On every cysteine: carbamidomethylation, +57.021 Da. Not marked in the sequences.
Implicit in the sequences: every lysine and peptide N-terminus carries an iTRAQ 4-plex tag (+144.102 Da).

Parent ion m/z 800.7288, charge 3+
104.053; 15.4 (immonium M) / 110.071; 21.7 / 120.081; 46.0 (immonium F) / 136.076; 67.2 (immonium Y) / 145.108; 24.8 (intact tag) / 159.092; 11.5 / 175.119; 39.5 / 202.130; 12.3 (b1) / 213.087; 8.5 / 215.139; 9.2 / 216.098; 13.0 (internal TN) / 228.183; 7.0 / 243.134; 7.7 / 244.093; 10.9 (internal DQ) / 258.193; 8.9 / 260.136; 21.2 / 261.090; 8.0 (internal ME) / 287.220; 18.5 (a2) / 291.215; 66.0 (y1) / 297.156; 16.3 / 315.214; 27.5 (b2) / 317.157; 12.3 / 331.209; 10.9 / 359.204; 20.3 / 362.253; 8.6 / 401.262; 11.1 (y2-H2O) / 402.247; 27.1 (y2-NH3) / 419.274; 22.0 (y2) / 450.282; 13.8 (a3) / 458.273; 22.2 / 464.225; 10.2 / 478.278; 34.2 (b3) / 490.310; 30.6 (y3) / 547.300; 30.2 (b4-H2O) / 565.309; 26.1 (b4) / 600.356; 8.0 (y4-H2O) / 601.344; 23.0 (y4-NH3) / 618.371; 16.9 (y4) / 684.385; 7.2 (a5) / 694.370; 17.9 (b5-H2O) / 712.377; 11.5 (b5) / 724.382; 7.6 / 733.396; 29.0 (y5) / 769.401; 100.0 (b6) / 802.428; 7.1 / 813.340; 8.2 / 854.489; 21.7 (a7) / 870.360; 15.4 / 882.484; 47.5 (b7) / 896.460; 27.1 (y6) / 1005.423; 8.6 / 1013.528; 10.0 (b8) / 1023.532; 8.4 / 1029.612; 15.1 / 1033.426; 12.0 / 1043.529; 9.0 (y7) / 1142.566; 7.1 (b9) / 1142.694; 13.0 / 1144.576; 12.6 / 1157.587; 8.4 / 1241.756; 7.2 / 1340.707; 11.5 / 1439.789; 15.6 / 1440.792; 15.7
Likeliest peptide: GIYSFGLMETNFYDQAQK
Chance of being right: 99%
Share of listed intensity explained: 68%
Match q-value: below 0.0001
Residues whose order the peaks leave open: T10-N11

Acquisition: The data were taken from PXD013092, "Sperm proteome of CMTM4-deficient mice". Sample from Mus musculus. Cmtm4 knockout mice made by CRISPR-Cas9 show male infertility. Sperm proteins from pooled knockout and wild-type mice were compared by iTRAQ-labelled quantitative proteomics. The digest was prepared with trypsin. Mass spectrometer used: Q Exactive.